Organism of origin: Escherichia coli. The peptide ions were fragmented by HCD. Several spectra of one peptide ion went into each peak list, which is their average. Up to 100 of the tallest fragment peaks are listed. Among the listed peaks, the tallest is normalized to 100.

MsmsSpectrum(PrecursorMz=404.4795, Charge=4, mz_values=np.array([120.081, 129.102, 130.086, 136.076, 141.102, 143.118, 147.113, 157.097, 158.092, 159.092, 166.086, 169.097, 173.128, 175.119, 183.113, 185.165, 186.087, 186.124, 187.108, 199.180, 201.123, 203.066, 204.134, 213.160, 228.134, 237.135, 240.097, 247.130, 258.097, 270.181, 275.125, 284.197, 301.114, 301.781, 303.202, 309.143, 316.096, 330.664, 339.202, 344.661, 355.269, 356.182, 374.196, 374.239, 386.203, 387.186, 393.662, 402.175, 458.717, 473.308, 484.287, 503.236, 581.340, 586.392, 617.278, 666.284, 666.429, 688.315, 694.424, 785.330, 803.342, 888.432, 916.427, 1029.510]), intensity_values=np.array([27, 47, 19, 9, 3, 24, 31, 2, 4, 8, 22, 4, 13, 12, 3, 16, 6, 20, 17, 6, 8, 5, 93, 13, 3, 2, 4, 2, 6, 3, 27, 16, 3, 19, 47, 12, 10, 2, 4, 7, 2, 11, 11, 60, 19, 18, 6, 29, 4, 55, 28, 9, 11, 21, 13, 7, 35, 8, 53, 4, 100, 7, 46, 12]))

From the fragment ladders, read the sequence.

The 4+ precursor ion, m/z 404.4795, has neutral mass 1613.889 Da.

Take water plus a proton (19.018) as the start and read the y series from the C-terminus:
y1 147.113: +128.095 = K
y2 204.134: +57.021 = G
y3 303.202: +99.068 = V
y4 374.239: +71.037 = A
y5 473.308: +99.069 = V
y6 586.392: +113.084 = L/I
Last y -> MH+ (whole peptide): 1028.50 = residues not identified by this step

Beginning at a proton (1.007), read the b ions from the N-terminus:
b2 275.125: +274.118 = perhaps H + H
b3 374.196: +99.071 = V
b4 503.236: +129.040 = E
b5 617.278: +114.042 = N
b6 688.315: +71.037 = A
b7 803.342: +115.027 = D
b8 916.427: +113.085 = L/I
b9 1029.510: +113.083 = L/I

Result: (274.118 Da)VENADLLLVAVGK, incomplete where a mass is shown. L is written for L/I.

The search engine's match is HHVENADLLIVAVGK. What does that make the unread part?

274.118 Da is HH, whose residues add up to 274.118.
The whole peptide comes to 1613.889 Da, against 1613.889 measured.

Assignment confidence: confident, 99%
Peak identities:
* 129.102 = y1-H2O
* 130.086 = y1-NH3
* 147.113 = y1
* 157.097 = internal VG
* 158.092 = internal NA-CO
* 185.165 = internal IV-CO
* 186.087 = internal NA
* 186.124 = y2-H2O
* 187.108 = y2-NH3
* 204.134 = y2
* 213.160 = internal IV
* 228.134 = internal AVG
* 237.135 = internal HV
* 247.130 = a2
* 270.181 = internal VAV
* 275.125 = b2
* 284.197 = internal IVA
* 301.114 = internal NAD
* 303.202 = y3
* 309.143 = b5^2
* 344.661 = b6^2
* 356.182 = b3-H2O
* 374.196 = b3
* 374.239 = y4
* 393.662 = b7-NH3^2
* 402.175 = b7^2
* 458.717 = b8^2
* 473.308 = y5
* 503.236 = b4
* 586.392 = y6
* 617.278 = b5
* 688.315 = b6
* 785.330 = b7-H2O
* 803.342 = b7
* 888.432 = a8
* 916.427 = b8
* 1029.510 = b9